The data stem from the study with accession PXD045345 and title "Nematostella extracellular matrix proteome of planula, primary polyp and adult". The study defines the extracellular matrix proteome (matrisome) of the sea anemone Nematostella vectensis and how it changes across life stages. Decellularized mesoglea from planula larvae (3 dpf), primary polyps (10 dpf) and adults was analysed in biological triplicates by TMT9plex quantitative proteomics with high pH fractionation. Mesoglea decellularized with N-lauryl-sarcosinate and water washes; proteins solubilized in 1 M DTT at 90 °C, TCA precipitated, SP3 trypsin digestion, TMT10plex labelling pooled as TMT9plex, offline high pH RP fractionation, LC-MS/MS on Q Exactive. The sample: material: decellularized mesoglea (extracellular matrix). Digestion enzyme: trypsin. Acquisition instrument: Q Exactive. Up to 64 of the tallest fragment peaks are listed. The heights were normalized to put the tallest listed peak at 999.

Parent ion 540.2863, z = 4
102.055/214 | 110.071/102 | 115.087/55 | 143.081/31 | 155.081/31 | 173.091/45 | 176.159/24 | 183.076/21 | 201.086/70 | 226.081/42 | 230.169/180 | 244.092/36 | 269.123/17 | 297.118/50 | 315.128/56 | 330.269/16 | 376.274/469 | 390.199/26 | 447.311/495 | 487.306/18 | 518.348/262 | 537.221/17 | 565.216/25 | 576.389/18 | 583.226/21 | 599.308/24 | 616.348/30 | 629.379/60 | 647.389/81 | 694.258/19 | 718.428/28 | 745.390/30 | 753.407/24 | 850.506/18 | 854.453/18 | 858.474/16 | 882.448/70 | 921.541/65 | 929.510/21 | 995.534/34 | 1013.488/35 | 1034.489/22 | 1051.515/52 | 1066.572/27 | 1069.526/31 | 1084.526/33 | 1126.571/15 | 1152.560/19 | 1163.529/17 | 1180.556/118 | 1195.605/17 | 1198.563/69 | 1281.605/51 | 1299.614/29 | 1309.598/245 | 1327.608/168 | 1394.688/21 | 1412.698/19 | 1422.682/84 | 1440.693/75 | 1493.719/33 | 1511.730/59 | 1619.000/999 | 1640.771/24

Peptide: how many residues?
The peptide is 15 residues long.

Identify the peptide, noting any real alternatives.
ENAMHEK(+229.16)EELAEAAK(+229.16)
ID confidence: secure

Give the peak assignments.
- a1, 102.06
- imm(H), 110.07
- internal AA-CO, 115.09
- internal AA, 143.08
- internal AE-CO, 173.09
- internal AE-H2O, 183.08
- internal AE, 201.09
- b2-H2O, 226.08
- tag ion, 230.17
- b2, 244.09
- b3-H2O, 297.12
- b3, 315.13
- y1, 376.27
- y2, 447.31
- internal EK(+229.16), 487.31
- y3, 518.35
- b5-H2O, 565.22
- b5, 583.23
- internal EK(+229.16)E, 616.35
- y4-H2O, 629.38
- y4, 647.39
- b6-H2O, 694.26
- y5, 718.43
- internal EK(+229.16)EE, 745.39
- internal HEK(+229.16)E, 753.41
- b7-H2O, 1051.52
- b7, 1069.53
- b8-H2O, 1180.56
- b8, 1198.56
- a9, 1299.61
- b9-H2O, 1309.60
- b9, 1327.61
- a10, 1412.70
- b10-H2O, 1422.68
- b10, 1440.69
- b11-H2O, 1493.72
- b11, 1511.73
- b12, 1640.77